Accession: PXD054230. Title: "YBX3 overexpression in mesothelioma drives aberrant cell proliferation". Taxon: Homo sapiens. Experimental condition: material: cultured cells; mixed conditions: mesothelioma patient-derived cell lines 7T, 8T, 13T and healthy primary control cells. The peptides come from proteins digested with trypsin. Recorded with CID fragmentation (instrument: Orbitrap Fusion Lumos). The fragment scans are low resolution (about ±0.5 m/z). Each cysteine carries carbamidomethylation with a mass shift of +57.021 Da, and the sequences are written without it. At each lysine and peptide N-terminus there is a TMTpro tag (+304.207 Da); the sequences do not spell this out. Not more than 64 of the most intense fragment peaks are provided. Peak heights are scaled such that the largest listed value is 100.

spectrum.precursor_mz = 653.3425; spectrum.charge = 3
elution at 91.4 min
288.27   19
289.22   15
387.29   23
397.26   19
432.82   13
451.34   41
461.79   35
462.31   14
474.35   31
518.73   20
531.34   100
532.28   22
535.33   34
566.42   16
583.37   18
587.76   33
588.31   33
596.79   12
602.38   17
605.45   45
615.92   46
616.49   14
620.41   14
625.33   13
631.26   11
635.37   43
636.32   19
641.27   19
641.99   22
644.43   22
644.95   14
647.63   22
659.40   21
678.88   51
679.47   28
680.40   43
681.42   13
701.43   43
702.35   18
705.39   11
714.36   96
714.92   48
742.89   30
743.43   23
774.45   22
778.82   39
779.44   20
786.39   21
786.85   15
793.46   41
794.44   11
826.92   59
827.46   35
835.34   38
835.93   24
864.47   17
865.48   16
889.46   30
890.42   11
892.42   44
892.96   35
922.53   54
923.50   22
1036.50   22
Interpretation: FEVIEFDDGAGSVLR, probability 99%
Formula: C82[13C]7H137N19[15N]2O28; Theoretical neutral mass: 1957.0117 Da; Precursor mass error: -3.1 ppm; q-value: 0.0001; Protein match: Receptor-type tyrosine-protein phosphatase F (PTPRF, P10586); Precursor neutral mass: 1957.006 Da; Order taken from the database: F1-V3
Ions assigned: 288.27 y2 | 387.29 y3 | 474.35 y4 | 531.34 y5 | 602.38 y6 | 659.40 y7 | 774.45 y8 | 889.46 y9 | 1036.50 y10 | 518.73 y10 2+ | 583.37 y11 2+ | 680.40 b3 | 793.46 b4 | 922.53 b5 | 678.88 b9 2+ | 714.36 b10 2+ | 742.89 b11 2+ | 786.39 b12 2+ | 835.93 b13 2+ | 892.42 b14 2+ | 705.39 b10-H2O 2+ | 826.92 b13-H2O 2+ | 647.63 prec-H2O 3+ | 532.28 y5 isotope | 681.42 b3 isotope | 794.44 b4 isotope | 890.42 y9 isotope | 923.50 b5 isotope